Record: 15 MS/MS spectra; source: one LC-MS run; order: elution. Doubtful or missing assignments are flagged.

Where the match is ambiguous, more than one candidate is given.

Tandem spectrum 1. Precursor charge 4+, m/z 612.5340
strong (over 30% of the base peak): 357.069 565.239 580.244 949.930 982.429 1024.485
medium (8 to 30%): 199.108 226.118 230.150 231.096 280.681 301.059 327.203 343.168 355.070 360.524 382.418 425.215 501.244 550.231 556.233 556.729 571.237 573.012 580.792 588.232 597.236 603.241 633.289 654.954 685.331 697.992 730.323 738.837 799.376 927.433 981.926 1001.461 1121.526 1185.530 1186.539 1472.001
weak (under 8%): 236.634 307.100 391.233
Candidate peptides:
* ASPTKPGNAM(ox)SNNHPQNPYYSR (confidence 90%)
Calculated monoisotopic mass: 2446.1084 Da
Identified fragments:
327.203 int PTK
343.168 y5^2
425.215 y3
654.954 y17^3
685.331 y5
730.323 y12-17^2
738.837 y12^2
799.376 y6
927.433 y7
949.930 y17-64^2
981.926 y17^2
982.429 y17^2 M+1
1024.485 y8

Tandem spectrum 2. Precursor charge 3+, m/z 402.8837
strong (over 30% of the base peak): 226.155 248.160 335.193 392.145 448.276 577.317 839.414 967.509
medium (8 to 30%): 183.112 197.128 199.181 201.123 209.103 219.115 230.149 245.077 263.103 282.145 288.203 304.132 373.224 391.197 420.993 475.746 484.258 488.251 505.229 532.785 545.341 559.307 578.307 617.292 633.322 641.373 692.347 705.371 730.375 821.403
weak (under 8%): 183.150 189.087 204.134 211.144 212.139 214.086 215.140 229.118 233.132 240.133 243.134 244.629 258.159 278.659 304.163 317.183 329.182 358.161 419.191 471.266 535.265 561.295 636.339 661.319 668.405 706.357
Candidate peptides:
* AAPKFDELSTK (confidence 99%)
Calculated monoisotopic mass: 1205.6292 Da
Identified fragments:
183.112 int LS-18
189.087 int ST
201.123 int LS
212.139 a3
215.140 int EL-28
226.155 int PK
230.149 y2-18
240.133 b3
243.134 int EL
245.077 int DE
248.160 y2
263.103 int FD
317.183 y3-18
335.193 y3
358.161 int DEL
373.224 int PKF
391.197 int KFD
392.145 int FDE
448.276 y4
475.746 y8-17^2
484.258 y8^2
488.251 int PKFD
505.229 int FDEL
532.785 y9^2
559.307 y5-18
577.317 y5
617.292 int PKFDE
692.347 y6
730.375 int PKFDEL
821.403 y7-18
839.414 y7
967.509 y8

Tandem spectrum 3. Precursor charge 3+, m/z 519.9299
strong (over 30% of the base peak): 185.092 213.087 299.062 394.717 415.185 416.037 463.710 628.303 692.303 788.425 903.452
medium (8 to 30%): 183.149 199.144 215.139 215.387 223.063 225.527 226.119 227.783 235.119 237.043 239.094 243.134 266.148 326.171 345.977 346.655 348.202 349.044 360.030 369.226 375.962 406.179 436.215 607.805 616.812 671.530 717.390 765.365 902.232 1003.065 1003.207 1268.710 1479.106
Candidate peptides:
* DPLETVDAGEKIDR (confidence 90%)
Calculated monoisotopic mass: 1556.7682 Da
Identified fragments:
185.092 a2
213.087 b2
326.171 b3
394.717 y7^2
607.805 y11-18^2
616.812 y11^2
717.390 y6
788.425 y7
903.452 y8

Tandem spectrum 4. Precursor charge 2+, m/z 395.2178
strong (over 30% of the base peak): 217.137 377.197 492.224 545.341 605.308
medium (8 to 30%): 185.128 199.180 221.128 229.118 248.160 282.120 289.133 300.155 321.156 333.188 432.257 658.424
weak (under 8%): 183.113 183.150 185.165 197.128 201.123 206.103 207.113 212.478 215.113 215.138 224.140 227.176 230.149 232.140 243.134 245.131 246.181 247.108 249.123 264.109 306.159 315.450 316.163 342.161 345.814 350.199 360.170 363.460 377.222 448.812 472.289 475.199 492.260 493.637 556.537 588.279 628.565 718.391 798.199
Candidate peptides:
* AILDAMR (confidence 99%)
Calculated monoisotopic mass: 788.4215 Da
Identified fragments:
185.128 b2
199.180 int IL-28
201.123 int LD-28
227.176 int IL
229.118 int LD
289.133 y2-17
300.155 int LDA
306.159 y2
360.170 y3-17
377.197 y3
475.199 y4-17
492.224 y4
588.279 y5-17
605.308 y5
718.391 y6

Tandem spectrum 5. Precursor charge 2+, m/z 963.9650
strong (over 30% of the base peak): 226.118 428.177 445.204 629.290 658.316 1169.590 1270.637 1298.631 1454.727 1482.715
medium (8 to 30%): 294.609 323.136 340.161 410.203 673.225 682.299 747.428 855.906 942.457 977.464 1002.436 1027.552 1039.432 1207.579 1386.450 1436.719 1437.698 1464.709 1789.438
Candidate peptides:
* RLESGDLGNLNEPSPQNS (confidence 90%)
Calculated monoisotopic mass: 1925.9079 Da
Identified fragments:
226.118 int PQ
340.161 int PQN
410.203 int PSPQ
428.177 y4-17
445.204 y4
629.290 y6
658.316 b6
942.457 b9
1169.590 b11
1270.637 a12
1298.631 b12
1454.727 a14
1464.709 b14-18
1482.715 b14

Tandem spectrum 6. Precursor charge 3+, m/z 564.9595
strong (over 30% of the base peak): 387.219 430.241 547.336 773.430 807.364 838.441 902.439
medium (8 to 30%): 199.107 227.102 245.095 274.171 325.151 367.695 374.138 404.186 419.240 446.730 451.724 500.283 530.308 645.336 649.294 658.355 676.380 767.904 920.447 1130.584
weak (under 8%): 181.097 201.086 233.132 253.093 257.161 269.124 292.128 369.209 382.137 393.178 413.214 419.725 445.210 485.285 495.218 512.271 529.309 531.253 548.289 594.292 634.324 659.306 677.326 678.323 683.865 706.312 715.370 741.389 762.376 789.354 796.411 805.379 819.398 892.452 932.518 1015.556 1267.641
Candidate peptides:
* TGPAVHDEIPEPFRK (confidence 99%)
Calculated monoisotopic mass: 1691.8631 Da
Identified fragments:
199.107 int PE-28
227.102 int PE
253.093 int HD
274.171 y4^2
382.137 int HDE
387.219 y6^2
404.186 b8^2
451.724 b9-18^2
495.218 int HDEI
512.271 y13^3
530.308 y4-17
547.336 y4
634.324 y10^2
649.294 int PAVHDE
676.380 y5
678.323 b7
683.865 y11^2
767.904 y13^2
773.430 y6
789.354 b8-18
796.411 y14^2
807.364 b8
892.452 a9
902.439 b9-18
920.447 b9
1015.556 y8
1130.584 y9
1267.641 y10

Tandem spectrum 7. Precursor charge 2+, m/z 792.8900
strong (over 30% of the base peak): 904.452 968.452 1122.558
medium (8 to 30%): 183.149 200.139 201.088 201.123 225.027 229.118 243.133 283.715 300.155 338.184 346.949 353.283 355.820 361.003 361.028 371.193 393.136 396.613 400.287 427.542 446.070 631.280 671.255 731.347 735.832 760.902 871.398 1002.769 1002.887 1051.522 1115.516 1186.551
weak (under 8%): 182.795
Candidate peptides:
* VAVEAFPM(ox)SVAEYR (confidence 90%)
Calculated monoisotopic mass: 1583.7654 Da
Identified fragments:
338.184 y2
871.398 y7
904.452 y8-64
968.452 y8
1051.522 y9-64
1115.516 y9
1122.558 y10-64
1186.551 y10

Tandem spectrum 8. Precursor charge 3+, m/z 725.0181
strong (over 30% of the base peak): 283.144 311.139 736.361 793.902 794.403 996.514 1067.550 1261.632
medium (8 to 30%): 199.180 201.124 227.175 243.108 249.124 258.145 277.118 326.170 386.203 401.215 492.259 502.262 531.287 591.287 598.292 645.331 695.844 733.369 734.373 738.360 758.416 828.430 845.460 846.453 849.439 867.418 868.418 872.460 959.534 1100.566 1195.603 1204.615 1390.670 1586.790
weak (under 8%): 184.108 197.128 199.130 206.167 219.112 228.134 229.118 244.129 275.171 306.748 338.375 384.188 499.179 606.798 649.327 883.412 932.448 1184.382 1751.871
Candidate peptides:
* FYFEPVEGHAFISFTPER (confidence 99%)
Calculated monoisotopic mass: 2172.0316 Da
Identified fragments:
197.128 int PV
201.124 int IS
219.112 int AF
229.118 int VE
249.124 int FT
277.118 int FE
283.144 a2
311.139 b2
326.170 int EPV
384.188 y3-17
401.215 y3
502.262 y4
591.287 int PVEGHA
649.327 y5
695.844 y12^2
736.361 y6
793.902 y14^2
794.403 y14^2 M+1
849.439 y7
996.514 y8
1067.550 y9
1204.615 y10
1261.632 y11
1390.670 y12
1586.790 y14

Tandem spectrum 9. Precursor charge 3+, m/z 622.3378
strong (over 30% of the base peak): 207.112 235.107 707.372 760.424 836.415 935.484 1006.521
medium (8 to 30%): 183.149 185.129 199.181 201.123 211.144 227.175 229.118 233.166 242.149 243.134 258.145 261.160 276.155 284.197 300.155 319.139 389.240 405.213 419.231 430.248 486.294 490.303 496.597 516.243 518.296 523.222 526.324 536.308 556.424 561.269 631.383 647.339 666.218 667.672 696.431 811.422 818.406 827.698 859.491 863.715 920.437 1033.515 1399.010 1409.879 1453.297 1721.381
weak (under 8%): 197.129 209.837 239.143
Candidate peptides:
* YAVALLEVAVEGNFLEK (confidence 99%)
Calculated monoisotopic mass: 1863.9982 Da
Identified fragments:
185.129 int AL
199.181 int LL-28
201.123 int EV-28
207.112 a2
227.175 int LL
229.118 int EV
233.166 int FL-28
235.107 b2
242.149 int AVA
243.134 int LE
258.145 y2-18
261.160 int FL
276.155 y2
284.197 int VAL
300.155 int EVA
319.139 int GNF
389.240 y3
405.213 b4
490.303 a5
518.296 b5
536.308 y4
631.383 b6
707.372 y6
760.424 b7
818.406 y7-18
836.415 y7
859.491 b8
935.484 y8
1006.521 y9

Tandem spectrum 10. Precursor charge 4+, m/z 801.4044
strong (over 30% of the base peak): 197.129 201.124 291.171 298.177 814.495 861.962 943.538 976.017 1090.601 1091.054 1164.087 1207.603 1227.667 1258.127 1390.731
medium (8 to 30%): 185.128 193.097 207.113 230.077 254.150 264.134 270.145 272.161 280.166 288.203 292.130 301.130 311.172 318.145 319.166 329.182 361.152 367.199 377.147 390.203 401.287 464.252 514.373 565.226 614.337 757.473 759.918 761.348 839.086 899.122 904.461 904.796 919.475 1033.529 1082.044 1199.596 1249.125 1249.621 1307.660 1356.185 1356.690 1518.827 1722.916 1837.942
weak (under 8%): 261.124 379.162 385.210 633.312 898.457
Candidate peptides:
* SIAGYPVTSFNDLDGFKYHFEGGWLLIR (confidence 99%)
Calculated monoisotopic mass: 3201.5924 Da
Identified fragments:
185.128 int IA
197.129 int PV
201.124 b2
230.077 int ND
254.150 b3-18
261.124 int YP
272.161 b3
280.166 int PVT-18
288.203 y2
292.130 int AGY
298.177 int PVT
301.130 int YH
311.172 b4-18
318.145 int GYP
329.182 b4
377.147 int FND
385.210 int PVTS
401.287 y3
464.252 y11^3
514.373 y4
614.337 y10^2
757.473 y6
759.918 y12^2
814.495 y7
839.086 y21^3
861.962 y14^2
904.461 y23^3
904.796 y23^3 M+1
919.475 y15^2
943.538 y8
976.017 y16^2
1033.529 y17^2
1082.044 y18-17^2
1090.601 y9
1164.087 y19^2
1207.603 y20^2
1227.667 y10
1249.125 y21-18^2
1249.621 y21-17^2
1258.127 y21^2
1307.660 y22^2
1356.185 y23^2
1356.690 y23^2 M+1
1390.731 y11
1518.827 y12
1722.916 y14
1837.942 y15

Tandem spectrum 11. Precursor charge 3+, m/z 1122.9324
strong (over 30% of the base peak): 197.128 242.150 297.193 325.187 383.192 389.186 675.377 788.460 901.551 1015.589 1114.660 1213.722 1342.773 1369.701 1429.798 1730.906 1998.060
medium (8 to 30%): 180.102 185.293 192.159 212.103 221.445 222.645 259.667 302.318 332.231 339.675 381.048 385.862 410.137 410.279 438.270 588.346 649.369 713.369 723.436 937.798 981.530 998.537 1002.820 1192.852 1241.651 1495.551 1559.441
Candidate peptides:
* AGIM(ox)PGGLITAINGSPVADWSEVVNIISANAGKK (confidence 90%)
Calculated monoisotopic mass: 3365.7653 Da
Identified fragments:
197.128 int PV
212.103 int PGG
242.150 b3
325.187 b4-64
332.231 y3
383.192 int PVAD
389.186 b4
438.270 int PGGLI
588.346 y6
649.369 b8-64
675.377 y7
713.369 b8
788.460 y8
901.551 y9
998.537 b11
1015.589 y10
1114.660 y11
1213.722 y12
1342.773 y13
1369.701 b15
1429.798 y14
1730.906 y16
1998.060 y19

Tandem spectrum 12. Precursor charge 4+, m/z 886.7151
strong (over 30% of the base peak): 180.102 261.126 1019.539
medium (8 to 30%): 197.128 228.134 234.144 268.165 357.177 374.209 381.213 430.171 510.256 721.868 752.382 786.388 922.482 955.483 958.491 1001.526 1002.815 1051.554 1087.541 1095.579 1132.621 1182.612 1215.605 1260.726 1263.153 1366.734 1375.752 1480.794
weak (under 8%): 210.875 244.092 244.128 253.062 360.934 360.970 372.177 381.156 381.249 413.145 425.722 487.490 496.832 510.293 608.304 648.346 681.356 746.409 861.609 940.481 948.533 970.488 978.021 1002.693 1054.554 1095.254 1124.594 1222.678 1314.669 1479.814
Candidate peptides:
* LM(ox)LEAERVEQVQLAINEWDKLPGILEEFSK (confidence 99%)
Calculated monoisotopic mass: 3542.8331 Da
Identified fragments:
197.128 b2-64
228.134 int QV
234.144 y2
244.092 int NE
244.128 int DK
261.126 b2
268.165 int LPG
357.177 int VEQ
372.177 int LEE
374.209 b3
381.213 y3
381.249 int LPGI
430.171 int NEW
510.256 y4
510.293 b5-64
608.304 b10^2
721.868 b12^2
752.382 y6
922.482 y8
940.481 b8-18
958.491 b8
1001.526 y9-18
1019.539 y9
1051.554 y18^2
1087.541 b9
1095.254 y28^3
1095.579 y28^3 M+1
1132.621 y10
1215.605 b10
1260.726 y11
1263.153 b21^2
1314.669 b11
1375.752 y12

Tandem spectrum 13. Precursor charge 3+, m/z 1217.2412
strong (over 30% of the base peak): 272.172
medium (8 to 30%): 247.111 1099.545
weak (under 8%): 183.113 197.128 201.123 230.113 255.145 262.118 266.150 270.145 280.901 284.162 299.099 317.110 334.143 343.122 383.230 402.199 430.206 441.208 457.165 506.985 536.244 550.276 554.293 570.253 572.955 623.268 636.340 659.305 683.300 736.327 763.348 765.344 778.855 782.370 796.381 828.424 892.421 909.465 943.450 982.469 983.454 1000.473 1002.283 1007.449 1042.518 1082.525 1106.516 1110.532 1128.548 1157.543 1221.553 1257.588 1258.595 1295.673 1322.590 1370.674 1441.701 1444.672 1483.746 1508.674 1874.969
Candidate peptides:
* GGSDLSAALFGAWLHSESIEIWTDVDGVM(ox)TTDPR (confidence 90%)
Calculated monoisotopic mass: 3648.7042 Da
Identified fragments:
183.113 int LS-18
201.123 int LS
230.113 int SAA
247.111 int VM(ox)
255.145 y2-17
272.172 y2
299.099 b4-18
317.110 b4
570.253 b7-18
659.305 b8
736.327 y6
828.424 y8-64
892.421 y8
943.450 y9-64
1007.449 y9
1042.518 y10-64
1106.516 y10
1157.543 y11-64
1221.553 y11
1258.595 y12-64
1322.590 y12
1444.672 y13-64
1483.746 b15
1508.674 y13

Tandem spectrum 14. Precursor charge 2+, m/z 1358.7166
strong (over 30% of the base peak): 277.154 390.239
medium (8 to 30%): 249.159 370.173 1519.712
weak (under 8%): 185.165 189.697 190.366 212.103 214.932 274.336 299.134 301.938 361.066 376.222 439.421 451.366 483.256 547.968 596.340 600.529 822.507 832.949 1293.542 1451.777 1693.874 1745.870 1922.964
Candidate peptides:
* YLIVPNSAILLLIREDDDLEDSLS (confidence 60%)
Identified fragments:
212.103 int PN
249.159 a2
277.154 b2
299.134 int PNS
370.173 int PNSA
390.239 b3
483.256 int PNSAI
596.340 int PNSAIL
1293.542 y11
1519.712 y13
1745.870 y15

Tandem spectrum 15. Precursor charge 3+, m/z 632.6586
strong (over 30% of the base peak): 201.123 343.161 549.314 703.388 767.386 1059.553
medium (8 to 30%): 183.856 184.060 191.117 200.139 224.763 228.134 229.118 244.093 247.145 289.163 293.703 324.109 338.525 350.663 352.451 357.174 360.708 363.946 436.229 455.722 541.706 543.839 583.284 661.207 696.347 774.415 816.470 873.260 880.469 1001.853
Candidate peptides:
* DINIAFVNELAM(ox)IFNR (confidence 99%)
Calculated monoisotopic mass: 1894.9611 Da
Identified fragments:
200.139 int IN-28
201.123 a2
228.134 int IN
229.118 b2
244.093 int NE
247.145 int FV
289.163 y2
343.161 b3
357.174 int NEL
436.229 y3
549.314 y4
696.347 y5
703.388 y6-64
767.386 y6
816.470 y7-64
880.469 y7
1059.553 y9-64

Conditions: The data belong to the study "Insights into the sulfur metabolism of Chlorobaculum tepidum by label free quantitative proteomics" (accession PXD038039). Source organism: Chlorobaculum tepidum TLS. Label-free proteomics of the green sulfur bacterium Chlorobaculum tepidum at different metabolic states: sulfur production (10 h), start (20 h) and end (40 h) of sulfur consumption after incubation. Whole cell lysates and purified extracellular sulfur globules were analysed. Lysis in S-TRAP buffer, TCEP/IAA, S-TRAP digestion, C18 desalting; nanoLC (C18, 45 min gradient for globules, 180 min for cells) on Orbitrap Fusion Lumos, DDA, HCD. Digest: trypsin. Fragmentation was done with HCD.